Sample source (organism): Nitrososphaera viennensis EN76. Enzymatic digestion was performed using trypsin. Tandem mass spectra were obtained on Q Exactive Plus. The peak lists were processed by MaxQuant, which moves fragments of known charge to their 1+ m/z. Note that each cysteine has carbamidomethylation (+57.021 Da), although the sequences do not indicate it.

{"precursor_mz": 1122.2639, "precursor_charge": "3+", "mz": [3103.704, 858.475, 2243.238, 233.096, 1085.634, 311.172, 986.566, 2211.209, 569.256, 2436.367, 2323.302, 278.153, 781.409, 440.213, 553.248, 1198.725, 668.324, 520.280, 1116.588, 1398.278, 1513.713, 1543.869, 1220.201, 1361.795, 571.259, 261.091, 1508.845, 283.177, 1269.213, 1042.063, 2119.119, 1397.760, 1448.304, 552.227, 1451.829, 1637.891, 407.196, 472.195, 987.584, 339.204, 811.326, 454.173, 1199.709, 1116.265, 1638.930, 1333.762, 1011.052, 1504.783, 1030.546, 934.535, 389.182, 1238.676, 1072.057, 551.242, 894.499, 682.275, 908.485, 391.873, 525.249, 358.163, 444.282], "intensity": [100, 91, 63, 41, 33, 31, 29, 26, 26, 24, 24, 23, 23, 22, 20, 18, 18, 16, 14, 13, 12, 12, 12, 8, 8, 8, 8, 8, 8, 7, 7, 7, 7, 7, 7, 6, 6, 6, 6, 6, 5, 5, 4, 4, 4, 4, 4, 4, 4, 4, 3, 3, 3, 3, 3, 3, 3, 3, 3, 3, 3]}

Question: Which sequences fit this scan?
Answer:
#1 EMPNVEEVIIKTDTKEFYLVKPQIIEMK | high

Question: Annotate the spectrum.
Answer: y2 = 278.153, y3 = 407.196, y4 = 520.280, y7 = 858.475, y8 = 986.566, y9 = 1085.634, y10 = 1198.725, y11 = 1361.795, y12 = 1508.845, y13 = 1637.891, y17++ = 1042.063, y18 = 2211.209, y23++ = 1397.760, b2 = 261.091, b4 = 472.195, b5 = 571.259, y3-H2O = 389.182, y26-H2O++ = 1543.869, b4-H2O = 454.173, b5-H2O = 553.248, b6-H2O = 682.275, b7-H2O = 811.326, a2 = 233.096, parent-H2O+++ = 1116.265, parent-NH3+++ = 1116.588, PNV internal = 311.172, PQI internal = 339.204, VEE internal = 358.163, PNVE internal = 440.213, PNVEE internal = 569.256, PNVEEV internal = 668.324

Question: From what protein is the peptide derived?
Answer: Nascent polypeptide-associated complex protein (nac, A0A060HKS4), residues 21 to 48.

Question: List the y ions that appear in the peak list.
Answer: y2, y3, y4, y7, y8, y9, y10, y11, y12, y13, y17, y18 and y23.